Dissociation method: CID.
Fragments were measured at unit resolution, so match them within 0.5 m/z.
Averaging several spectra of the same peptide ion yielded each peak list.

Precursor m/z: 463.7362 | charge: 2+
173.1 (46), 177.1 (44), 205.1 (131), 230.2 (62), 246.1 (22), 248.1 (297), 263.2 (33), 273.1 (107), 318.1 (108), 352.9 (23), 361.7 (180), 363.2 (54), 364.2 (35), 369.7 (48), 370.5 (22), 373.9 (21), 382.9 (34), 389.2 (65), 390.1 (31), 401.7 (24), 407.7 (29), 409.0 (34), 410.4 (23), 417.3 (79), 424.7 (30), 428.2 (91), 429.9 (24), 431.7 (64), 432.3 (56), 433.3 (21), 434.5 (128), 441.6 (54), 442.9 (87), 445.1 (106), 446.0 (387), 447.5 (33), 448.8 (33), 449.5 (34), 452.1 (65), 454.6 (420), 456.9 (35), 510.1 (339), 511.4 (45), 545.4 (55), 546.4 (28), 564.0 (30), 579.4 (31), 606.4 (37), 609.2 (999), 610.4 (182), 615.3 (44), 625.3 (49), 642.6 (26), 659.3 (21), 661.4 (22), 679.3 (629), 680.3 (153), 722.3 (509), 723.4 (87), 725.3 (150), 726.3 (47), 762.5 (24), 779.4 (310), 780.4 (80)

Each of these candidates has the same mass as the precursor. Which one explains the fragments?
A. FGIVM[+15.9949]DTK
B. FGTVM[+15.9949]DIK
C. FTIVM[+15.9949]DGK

The answer is FGIVM[+15.9949]DTK, option A. Matching b and y ions: 13 for A, 6 for B and 4 for C.

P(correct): 0.99
Matched peaks: 609.2: y5, 679.3: b6, 722.3: y6, 454.6: parent-H2O²⁺, 510.1: y4, 779.4: y7, 248.1: y2, 361.7: y6²⁺, 680.3: b6 isotope, 205.1: b2, 318.1: b3, 723.4: y6 isotope, 417.3: b4, 389.2: a4, 230.2: y2-H2O, 363.2: y3, 177.1: a2